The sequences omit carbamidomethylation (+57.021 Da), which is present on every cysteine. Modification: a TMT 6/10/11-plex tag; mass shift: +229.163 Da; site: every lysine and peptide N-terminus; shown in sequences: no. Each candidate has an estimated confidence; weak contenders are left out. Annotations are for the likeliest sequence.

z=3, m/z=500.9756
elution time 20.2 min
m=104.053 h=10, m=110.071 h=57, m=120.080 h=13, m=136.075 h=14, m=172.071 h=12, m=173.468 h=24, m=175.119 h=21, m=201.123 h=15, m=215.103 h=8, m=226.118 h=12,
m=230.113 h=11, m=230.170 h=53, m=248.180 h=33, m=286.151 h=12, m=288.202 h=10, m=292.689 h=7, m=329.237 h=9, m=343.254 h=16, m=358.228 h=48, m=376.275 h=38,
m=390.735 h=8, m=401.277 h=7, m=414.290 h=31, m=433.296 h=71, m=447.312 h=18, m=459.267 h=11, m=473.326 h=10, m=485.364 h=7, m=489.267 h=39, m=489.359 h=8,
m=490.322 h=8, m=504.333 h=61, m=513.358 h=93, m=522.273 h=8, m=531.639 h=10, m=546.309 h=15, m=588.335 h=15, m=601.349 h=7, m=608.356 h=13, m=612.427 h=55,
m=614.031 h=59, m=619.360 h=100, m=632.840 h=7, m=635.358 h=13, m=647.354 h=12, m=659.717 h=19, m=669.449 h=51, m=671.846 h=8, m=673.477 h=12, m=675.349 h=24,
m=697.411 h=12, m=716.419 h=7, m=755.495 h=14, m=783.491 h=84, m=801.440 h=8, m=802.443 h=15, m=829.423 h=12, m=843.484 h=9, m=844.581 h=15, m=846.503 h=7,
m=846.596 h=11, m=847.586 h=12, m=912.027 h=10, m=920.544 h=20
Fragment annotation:
376.275	y1 +K
433.296	y2 +G
504.333	y3 +A
619.360	y4 +D
343.254	b1 +I
414.290	b2 +A
513.358	b3 +V
612.427	b4 +V
669.449	b5 +G
783.491	b6 +N
601.349	y4-18
485.364	a3
755.495	a6
172.071	internal GN
215.103	internal VD
230.170	intact tag
Proposed peptides:
- IAVVGNVDAGK (99%)
Modifications: only the fixed ones | Elemental formula: C61[13C]8H119N15[15N]2O19 | Mass error: -1.8 ppm | Backbone bonds with an ion: 10 of 10 | Protein's organism: Chaetomium thermophilum | Neutral mass: 1499.905 Da

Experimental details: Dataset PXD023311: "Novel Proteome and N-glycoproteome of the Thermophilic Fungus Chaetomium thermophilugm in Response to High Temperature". The sample analysed here came from Thermochaetoides thermophila. Sample conditions: strain: CGMCC 3.17990; material: mycelium; medium: CCM medium; time: 3 days growth; temperature: 30, 50 and 55 °C mixed in one TMT set; fraction: 10. Protein digestion was performed with trypsin. Instrument = Q Exactive Plus; fragmentation = HCD.